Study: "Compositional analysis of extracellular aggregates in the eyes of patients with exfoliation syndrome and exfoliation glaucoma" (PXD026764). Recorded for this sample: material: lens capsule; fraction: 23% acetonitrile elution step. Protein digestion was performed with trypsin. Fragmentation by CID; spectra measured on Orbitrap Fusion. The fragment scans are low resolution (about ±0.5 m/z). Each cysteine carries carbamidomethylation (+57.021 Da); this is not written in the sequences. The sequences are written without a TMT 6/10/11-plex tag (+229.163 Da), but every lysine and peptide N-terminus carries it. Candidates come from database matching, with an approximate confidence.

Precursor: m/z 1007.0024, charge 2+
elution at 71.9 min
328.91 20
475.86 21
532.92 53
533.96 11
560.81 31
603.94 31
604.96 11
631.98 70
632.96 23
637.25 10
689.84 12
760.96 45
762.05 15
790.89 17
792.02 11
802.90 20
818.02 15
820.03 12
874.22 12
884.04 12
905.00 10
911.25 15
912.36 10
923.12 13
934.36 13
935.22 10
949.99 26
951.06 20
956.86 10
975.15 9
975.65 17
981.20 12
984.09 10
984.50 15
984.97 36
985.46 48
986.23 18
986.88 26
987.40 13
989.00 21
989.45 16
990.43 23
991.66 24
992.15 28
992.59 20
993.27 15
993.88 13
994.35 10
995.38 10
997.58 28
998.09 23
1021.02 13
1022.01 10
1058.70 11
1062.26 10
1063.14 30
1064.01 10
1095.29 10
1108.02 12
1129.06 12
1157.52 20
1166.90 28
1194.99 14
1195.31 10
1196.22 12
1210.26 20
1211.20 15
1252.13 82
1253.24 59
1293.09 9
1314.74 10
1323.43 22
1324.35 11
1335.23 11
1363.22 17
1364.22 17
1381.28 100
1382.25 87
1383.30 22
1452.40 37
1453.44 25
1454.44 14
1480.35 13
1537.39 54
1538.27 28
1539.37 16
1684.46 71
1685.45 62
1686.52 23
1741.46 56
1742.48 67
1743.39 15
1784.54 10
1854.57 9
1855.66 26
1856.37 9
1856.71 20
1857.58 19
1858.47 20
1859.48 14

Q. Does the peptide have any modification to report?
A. No modifications to list.

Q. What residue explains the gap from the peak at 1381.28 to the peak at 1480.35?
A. A residue mass of 99.07, that of valine (V), matches the observed gap of 99.07.

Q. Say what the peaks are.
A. y(4) 560.81, y(5) 689.84, y(6) 802.90, y(7) 949.99, y(8) 1021.02, y(9) 1108.02, y(10) 1195.31, y(11) 1252.13, y(12) 1381.28, y(13) 1480.35, y(14) 1537.39, y(15) 1684.46, b(1) 328.91, b(2) 475.86, b(3) 532.92, b(4) 631.98, b(5) 760.96, b(6) 818.02, b(7) 905.00, b(8) 992.15, b(9) 1063.14, b(10) 1210.26, b(11) 1323.43, b(12) 1452.40, b(14) 1741.46, y(12)-H2O 1363.22, a(4) 603.94, precursor-H2O^2+ 997.58, b(3) iso1 533.96, b(4) iso1 632.96, b(5) iso1 762.05, y(7) iso1 951.06, y(8) iso1 1022.01, b(9) iso1 1064.01, b(10) iso1 1211.20, y(11) iso1 1253.24, b(11) iso1 1324.35, y(12) iso1 1382.25, b(12) iso1 1453.44, y(14) iso1 1538.27, y(15) iso1 1685.45, b(14) iso1 1742.48

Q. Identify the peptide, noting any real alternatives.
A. {"VFGVEGSSAFLECEPR": "firm"}